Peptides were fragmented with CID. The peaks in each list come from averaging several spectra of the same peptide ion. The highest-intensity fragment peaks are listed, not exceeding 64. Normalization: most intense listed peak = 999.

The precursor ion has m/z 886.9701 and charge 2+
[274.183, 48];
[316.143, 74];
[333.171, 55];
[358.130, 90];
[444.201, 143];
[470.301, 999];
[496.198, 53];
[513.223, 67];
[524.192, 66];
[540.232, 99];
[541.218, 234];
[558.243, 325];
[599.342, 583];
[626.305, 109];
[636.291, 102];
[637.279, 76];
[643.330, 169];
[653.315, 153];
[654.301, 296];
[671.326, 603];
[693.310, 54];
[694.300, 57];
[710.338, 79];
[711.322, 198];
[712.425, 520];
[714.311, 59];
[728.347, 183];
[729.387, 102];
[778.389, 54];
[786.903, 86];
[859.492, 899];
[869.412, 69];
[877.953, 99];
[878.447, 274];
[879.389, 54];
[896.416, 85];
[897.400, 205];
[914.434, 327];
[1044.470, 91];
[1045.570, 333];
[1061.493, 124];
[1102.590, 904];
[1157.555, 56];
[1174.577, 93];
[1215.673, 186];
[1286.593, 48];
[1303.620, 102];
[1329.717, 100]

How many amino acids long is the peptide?
The peptide has 15 residues.

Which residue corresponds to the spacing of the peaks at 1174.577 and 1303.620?
The spacing of 129.043 matches glutamate (E), whose residue mass is 129.043.

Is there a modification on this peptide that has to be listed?
None to report.

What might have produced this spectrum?
SLDQNLGWFLEPVVR
Confidence in the match: confident, 99%

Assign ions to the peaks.
y(2) (274.183) | b(3) (316.143) | int DQN (358.130) | b(4) (444.201) | y(4) (470.301) | b(5)-18 (540.232) | b(5)-17 (541.218) | b(5) (558.243) | y(5) (599.342) | a(6) (643.330) | b(6)-18 (653.315) | b(6)-17 (654.301) | b(6) (671.326) | b(7)-18 (710.338) | b(7)-17 (711.322) | y(6) (712.425) | b(7) (728.347) | y(12)^2 (729.387) | y(13)-17^2 (778.389) | y(13)^2 (786.903) | y(7) (859.492) | precursor-18^2 (877.953) | precursor-17^2 (878.447) | b(8)-18 (896.416) | b(8)-17 (897.400) | b(8) (914.434) | b(9)-17 (1044.470) | y(8) (1045.570) | b(9) (1061.493) | y(9) (1102.590) | b(10)-17 (1157.555) | b(10) (1174.577) | y(10) (1215.673) | b(11)-17 (1286.593) | b(11) (1303.620) | y(11) (1329.717)

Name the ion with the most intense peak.
At m/z 470.301: y(4), corresponding to the last 4 residues (PVVR), charge 1+.

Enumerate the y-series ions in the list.
y2, y4, y5, y6, y7, y8, y9, y10, y11, y12 and y13.

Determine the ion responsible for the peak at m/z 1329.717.
That peak, m/z 1329.717, is y(11): the last 11 residues (NLGWFLEPVVR), charge 1+.

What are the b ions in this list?
b3, b4, b5, b6, b7, b8, b9, b10 and b11.